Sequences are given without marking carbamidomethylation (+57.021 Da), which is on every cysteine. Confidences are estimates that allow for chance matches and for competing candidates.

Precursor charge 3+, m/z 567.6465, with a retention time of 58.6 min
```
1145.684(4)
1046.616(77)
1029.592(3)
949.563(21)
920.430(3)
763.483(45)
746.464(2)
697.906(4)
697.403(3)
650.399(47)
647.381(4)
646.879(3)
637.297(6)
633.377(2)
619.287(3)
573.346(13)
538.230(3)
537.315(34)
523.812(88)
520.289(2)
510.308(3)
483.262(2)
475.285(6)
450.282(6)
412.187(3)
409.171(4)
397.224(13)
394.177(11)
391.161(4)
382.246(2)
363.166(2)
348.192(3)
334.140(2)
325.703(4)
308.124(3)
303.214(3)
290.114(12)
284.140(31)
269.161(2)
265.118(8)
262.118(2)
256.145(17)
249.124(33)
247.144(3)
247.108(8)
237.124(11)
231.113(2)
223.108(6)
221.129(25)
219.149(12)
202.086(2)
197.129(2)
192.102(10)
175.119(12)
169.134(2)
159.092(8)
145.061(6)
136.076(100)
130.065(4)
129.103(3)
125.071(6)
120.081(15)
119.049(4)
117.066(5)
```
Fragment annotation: {"136.076": "imm(Y)", "523.812": "y8++", "1046.616": "y8", "650.399": "y5", "763.483": "y6", "537.315": "y4", "249.124": "internal TF", "284.140": "internal PW", "221.129": "internal TF-CO", "949.563": "y7", "256.145": "internal PW-CO", "120.081": "imm(F)", "573.346": "y9++", "397.224": "internal PWL", "219.149": "internal FV-CO", "290.114": "b3-H2O", "175.119": "y1", "394.177": "internal YTF-H2O", "237.124": "internal YT-CO", "159.092": "imm(W)", "265.118": "internal YT", "247.108": "internal YT-H2O", "450.282": "y3", "145.061": "b2", "475.285": "y7++", "637.297": "b6-H2O", "117.066": "a2", "391.161": "b4-H2O", "409.171": "b4", "325.703": "y5++", "1145.684": "y9", "697.906": "y11++ iso1", "647.381": "y10++ iso1", "348.192": "internal TFV", "1029.592": "y8-NH3", "247.144": "internal FV", "646.879": "y10++", "412.187": "internal YTF", "920.430": "b8-H2O", "697.403": "y11++", "538.230": "b5-H2O", "303.214": "y2", "510.308": "internal PWLL", "308.124": "b3", "231.113": "internal TF-H2O", "269.161": "y4++", "633.377": "y5-NH3", "382.246": "y6++", "520.289": "y4-NH3", "169.134": "internal VP-CO", "197.129": "internal VP", "746.464": "y6-NH3"}
Plausible peptides:
1. GSYTFVPWLLSFKR - 0.99
Molecular formula: C84H121N19O19
Calculated monoisotopic mass: 1699.9086 Da
Error: +5.3 ppm
Share of listed intensity explained: 94%
Bond coverage: 12 of 13
Observed mass: 1699.918 Da
Stretches of unproven order: G1-S2

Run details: The biological source of the sample is Homo sapiens. The protease here was trypsin. Fragmentation by HCD.